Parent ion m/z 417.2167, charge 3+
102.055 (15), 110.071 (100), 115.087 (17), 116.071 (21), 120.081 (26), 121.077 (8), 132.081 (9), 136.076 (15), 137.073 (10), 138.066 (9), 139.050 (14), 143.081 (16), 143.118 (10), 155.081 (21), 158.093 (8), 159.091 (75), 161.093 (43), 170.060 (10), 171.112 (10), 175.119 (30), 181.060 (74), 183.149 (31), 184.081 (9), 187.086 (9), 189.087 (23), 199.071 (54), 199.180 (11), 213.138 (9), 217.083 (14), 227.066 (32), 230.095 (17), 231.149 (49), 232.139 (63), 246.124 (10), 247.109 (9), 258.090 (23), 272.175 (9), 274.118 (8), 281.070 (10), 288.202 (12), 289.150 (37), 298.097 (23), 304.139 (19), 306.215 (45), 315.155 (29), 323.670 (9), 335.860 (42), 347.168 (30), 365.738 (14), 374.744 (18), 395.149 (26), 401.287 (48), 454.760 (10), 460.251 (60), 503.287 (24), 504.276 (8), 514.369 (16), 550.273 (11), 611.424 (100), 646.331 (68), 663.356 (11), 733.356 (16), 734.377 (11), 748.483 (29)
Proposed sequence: EDPC(cam)HPILIR
Chance of being right: 99%
Modified residues: carbamidomethylation on C4
Calculated monoisotopic mass: 1248.6285 Da
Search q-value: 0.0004
Protein match: L-ascorbate peroxidase (LOC112285230, A9U1S4)
Organism: Physcomitrium patens
Fragment ions: 611.424 [y5] | 110.071 [Imm-H] | 401.287 [y3] | 306.215 [y5++] | 335.860 [y8+++] | 227.066 [b2-H2O] | 175.119 [y1] | 748.483 [y6] | 395.149 [int(PC(cam)H)] | 503.287 [y8++] | 374.744 [y6++] | 514.369 [y4] | 102.055 [a1] | 217.083 [a2] | 288.202 [y2] | 454.760 [y7++] | 158.093 [y1-NH3]

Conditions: The origin of the sample is Physcomitrium patens. Sample conditions: material: protonema; treatment: low light; mixed genotypes: wild type background (plastid roGFP2 sensor line) and gr1 knockout. Enzymatic digestion was performed using trypsin. Precursors were fragmented using HCD; instrument: Q Exactive.